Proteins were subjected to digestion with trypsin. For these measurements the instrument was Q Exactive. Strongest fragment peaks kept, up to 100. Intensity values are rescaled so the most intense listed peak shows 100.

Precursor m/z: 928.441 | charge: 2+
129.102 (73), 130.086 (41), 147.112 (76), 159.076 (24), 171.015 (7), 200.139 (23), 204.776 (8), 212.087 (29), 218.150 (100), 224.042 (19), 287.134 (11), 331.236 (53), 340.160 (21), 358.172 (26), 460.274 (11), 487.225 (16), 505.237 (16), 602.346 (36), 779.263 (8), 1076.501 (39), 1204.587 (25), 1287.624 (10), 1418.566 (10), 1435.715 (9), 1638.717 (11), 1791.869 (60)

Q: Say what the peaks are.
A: 218.150 -> y2, 147.112 -> y1, 129.102 -> y1-H2O, 331.236 -> y3, 130.086 -> y1-NH3, 1076.501 -> y10, 602.346 -> y6, 358.172 -> b5, 1204.587 -> y11, 159.076 -> b2, 200.139 -> y2-H2O, 340.160 -> b5-H2O, 487.225 -> b6-H2O, 505.237 -> b6, 460.274 -> y4, 1638.717 -> b16, 287.134 -> b4

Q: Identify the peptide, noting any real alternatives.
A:
- TGAGAFM(ox)KTEEDAAELAK - confident, 99%

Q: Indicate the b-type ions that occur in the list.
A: b2, b4, b5, b6 and b16.

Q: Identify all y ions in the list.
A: y1, y2, y3, y4, y6, y10 and y11.